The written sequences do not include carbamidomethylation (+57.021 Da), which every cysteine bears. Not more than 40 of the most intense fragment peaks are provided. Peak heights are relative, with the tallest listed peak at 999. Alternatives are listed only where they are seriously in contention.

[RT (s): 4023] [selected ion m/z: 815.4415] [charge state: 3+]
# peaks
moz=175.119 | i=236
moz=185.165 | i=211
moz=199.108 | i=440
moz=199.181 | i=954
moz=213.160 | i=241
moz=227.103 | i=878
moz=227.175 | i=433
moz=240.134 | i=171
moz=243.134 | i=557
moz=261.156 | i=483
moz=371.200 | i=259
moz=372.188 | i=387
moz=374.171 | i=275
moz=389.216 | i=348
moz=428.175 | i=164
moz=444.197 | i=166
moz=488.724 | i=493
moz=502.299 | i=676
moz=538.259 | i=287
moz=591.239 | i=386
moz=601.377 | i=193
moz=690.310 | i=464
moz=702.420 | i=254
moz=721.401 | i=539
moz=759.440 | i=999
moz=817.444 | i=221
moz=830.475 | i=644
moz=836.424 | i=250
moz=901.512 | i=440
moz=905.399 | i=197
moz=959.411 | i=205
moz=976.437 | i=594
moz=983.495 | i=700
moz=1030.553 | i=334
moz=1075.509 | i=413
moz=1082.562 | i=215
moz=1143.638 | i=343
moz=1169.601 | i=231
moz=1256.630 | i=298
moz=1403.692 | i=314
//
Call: LIPSENYVSQAVLEAAGTVLQNK (secure)
Modifications: none
Backbone bonds with an ion: 11 of 22
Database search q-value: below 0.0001
Measured neutral mass: 2443.303 Da
Assignments: 185.165 is VL-CO internal; 199.181 is a2+; 213.160 is VL internal; 227.175 is b2+; 243.134 is LE internal; 261.156 is y2+; 372.188 is y3-NH3+; 389.216 is y3+; 428.175 is PSEN internal; 502.299 is y4+; 591.239 is PSENY internal; 690.310 is PSENYV internal; 702.420 is y6+; 721.401 is y14++; 759.440 is y7+; 830.475 is y8+; 901.512 is y9+; 1030.553 is y10+; 1143.638 is y11+

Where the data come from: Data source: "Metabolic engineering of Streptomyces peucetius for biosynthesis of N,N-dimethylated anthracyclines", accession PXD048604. The sample was prepared from Streptomyces peucetius subsp. caesius. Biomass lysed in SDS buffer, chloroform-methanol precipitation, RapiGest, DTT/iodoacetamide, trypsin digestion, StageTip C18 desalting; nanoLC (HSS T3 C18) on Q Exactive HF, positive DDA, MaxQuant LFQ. Enzyme used for proteolysis: trypsin. Recorded with HCD fragmentation (instrument: Q Exactive HF).